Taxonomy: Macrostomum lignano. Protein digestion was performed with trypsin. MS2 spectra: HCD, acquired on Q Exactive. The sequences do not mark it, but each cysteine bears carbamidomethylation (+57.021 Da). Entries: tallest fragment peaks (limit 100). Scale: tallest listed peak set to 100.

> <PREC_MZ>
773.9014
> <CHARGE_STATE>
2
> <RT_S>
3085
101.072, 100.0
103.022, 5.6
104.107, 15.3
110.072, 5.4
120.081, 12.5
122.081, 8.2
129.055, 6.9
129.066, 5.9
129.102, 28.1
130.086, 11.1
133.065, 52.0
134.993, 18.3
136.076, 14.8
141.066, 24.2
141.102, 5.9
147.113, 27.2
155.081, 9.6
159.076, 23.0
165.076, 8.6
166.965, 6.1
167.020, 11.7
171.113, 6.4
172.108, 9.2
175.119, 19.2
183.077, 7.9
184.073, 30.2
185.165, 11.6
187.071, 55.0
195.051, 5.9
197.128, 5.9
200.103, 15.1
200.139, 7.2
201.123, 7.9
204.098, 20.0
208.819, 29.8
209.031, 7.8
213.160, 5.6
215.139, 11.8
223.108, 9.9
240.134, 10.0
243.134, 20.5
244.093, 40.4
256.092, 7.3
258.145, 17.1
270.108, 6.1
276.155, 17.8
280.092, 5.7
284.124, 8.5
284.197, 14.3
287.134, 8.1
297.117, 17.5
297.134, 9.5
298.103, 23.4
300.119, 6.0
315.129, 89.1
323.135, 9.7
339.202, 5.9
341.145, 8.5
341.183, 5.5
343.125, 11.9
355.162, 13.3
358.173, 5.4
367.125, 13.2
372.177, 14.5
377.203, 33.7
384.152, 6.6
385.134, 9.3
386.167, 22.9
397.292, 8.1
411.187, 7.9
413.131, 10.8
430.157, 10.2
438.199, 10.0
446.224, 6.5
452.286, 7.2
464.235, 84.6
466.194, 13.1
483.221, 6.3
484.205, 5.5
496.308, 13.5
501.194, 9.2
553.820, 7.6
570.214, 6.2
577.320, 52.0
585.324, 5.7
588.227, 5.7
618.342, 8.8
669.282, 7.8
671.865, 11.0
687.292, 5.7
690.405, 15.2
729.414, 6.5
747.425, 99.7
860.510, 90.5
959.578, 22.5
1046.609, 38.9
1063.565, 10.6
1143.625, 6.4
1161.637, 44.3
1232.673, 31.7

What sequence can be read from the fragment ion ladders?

Converting the precursor at m/z 773.9014 (2+) to neutral mass gives 1545.788 Da.

Start at 19.018 (water plus a proton) and follow the y series from the C-terminus:
y1 147.113: +128.095 = K
y2 276.155: +129.042 = E
y3 377.203: +101.048 = T
y4 464.235: +87.032 = S
y5 577.320: +113.085 = L/I
y6 690.405: +113.085 = L/I
y7 747.425: +57.020 = G
y8 860.510: +113.085 = L/I
y9 959.578: +99.068 = V
y10 1046.609: +87.031 = S
y11 1161.637: +115.028 = D
y12 1232.673: +71.036 = A
Last y -> MH+ (whole peptide): 314.12 = a gap that could be Q + W

b ladder, read from the N-terminal end, beginning with a proton (1.007):
b ion 187.071: +186.064 = a gap that could be W, or A + D, or E + G
b ion 315.129: +128.058 = Q
b ion 386.167: +71.038 = A
b ion 501.194: +115.027 = D
b ion 588.227: +87.033 = S
b ion 687.292: +99.065 = V

Result: <gap 186.064>QADSVLGLLSTEK, incomplete where a mass is shown. Mass does not tell L from I, so L stands for either.

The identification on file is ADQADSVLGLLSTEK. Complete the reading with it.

186.064 = AD (calculated 186.064)
Its calculated mass is 1545.789 Da, and the precursor gives 1545.788.

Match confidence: 99%
Ion assignments:
* 101.072 = imm(Q)
* 747.425 = y7
* 860.510 = y8
* 315.129 = b3
* 464.235 = y4
* 187.071 = b2
* 577.320 = y5
* 1161.637 = y11
* 244.093 = internal DQ
* 1046.609 = y10
* 377.203 = y3
* 1232.673 = y12
* 129.102 = y1-H2O
* 147.113 = y1
* 298.103 = b3-NH3
* 159.076 = a2
* 386.167 = b4
* 959.578 = y9
* 276.155 = y2
* 297.117 = b3-H2O
* 258.145 = y2-H2O
* 690.405 = y6
* 200.103 = internal QA
* 284.197 = internal LGL
* 185.165 = internal VL-CO
* 130.086 = y1-NH3
* 671.865 = y13-H2O(2+)
* 430.157 = internal DQAD
* 172.108 = internal QA-CO
* 501.194 = b5
* 287.134 = a3
* 201.123 = internal LS
* 669.282 = b7-H2O
* 446.224 = y4-H2O
* 729.414 = y7-H2O
* 171.113 = internal LG
* 1143.625 = y11-H2O
* 570.214 = b6-H2O
* 687.292 = b7
* 588.227 = b6
* 213.160 = internal VL
* 358.173 = a4